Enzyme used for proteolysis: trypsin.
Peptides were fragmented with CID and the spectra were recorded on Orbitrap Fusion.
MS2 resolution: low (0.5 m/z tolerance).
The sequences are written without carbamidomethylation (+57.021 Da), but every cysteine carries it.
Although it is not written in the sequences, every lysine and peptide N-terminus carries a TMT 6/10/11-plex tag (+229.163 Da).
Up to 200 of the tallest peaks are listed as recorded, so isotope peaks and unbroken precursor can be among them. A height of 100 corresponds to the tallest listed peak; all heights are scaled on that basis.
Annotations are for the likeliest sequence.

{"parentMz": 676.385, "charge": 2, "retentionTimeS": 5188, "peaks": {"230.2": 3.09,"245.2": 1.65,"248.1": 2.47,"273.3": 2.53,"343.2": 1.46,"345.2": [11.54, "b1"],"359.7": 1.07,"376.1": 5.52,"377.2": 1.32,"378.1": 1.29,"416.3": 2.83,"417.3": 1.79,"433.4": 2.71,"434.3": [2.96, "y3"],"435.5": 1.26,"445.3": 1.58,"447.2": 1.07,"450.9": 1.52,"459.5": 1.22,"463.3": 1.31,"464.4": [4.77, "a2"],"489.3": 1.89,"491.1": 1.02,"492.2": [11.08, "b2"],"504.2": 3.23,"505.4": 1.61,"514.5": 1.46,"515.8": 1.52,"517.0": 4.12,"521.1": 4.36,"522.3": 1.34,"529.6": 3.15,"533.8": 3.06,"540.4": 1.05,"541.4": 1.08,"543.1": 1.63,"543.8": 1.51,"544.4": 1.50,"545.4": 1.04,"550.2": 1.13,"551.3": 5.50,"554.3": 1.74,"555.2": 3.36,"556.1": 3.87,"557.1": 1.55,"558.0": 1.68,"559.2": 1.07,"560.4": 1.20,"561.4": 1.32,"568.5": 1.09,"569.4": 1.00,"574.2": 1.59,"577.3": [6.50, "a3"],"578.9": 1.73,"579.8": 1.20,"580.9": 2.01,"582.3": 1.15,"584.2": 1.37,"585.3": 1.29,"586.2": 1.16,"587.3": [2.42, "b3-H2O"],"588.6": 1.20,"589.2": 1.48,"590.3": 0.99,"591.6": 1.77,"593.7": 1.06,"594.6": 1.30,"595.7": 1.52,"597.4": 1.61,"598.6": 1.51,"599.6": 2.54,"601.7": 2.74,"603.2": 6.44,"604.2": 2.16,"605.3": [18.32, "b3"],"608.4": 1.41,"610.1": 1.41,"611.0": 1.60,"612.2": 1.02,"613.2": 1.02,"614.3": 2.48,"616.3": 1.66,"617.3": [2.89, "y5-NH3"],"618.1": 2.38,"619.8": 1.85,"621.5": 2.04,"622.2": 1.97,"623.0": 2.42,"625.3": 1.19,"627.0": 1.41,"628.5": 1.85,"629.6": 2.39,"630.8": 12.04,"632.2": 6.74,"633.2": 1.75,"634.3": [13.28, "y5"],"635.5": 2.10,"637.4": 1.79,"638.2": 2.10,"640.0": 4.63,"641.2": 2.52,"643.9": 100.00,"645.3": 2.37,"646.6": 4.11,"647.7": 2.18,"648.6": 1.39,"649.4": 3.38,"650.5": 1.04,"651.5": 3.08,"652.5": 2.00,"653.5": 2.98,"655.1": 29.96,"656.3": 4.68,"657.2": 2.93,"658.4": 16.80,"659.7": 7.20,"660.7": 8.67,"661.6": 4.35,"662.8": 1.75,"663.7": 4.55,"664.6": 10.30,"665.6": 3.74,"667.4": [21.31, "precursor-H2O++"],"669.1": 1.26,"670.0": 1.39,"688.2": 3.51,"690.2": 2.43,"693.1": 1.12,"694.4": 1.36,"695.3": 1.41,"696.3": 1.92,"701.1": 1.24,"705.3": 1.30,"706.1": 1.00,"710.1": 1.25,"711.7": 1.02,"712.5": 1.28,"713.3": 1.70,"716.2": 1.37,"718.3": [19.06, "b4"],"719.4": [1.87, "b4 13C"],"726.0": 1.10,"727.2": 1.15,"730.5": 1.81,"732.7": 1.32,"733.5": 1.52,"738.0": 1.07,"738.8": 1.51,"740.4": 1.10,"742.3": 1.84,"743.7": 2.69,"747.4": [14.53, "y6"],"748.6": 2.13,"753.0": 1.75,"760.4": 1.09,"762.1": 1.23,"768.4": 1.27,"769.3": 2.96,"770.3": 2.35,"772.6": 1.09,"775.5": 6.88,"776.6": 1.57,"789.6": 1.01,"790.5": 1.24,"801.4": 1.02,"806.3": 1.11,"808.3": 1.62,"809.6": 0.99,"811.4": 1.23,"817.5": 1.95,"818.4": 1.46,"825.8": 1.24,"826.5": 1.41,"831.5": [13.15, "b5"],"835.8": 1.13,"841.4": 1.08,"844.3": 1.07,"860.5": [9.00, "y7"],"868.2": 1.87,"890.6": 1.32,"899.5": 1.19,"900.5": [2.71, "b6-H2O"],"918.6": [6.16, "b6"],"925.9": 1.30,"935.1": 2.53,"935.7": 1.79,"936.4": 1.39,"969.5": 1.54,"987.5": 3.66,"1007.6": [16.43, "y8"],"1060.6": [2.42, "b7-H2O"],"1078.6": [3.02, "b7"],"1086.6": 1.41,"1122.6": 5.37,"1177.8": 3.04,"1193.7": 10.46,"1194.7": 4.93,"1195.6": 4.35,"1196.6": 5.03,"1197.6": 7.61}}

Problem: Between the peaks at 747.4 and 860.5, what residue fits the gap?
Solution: A residue mass of 113.1, that of leucine or isoleucine (L/I), matches the observed gap of 113.1.

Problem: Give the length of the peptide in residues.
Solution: 9 residues long.

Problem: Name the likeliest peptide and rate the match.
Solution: DFIILSCVR
Certainty: 99%

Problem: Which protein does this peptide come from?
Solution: Regulator of nonsense transcripts 1 (UPF1, Q92900), residues 846 to 854.

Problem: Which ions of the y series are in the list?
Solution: y3, y5, y6, y7 and y8.

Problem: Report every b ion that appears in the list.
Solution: b1, b2, b3, b4, b5, b6 and b7.

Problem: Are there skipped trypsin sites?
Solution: No, none.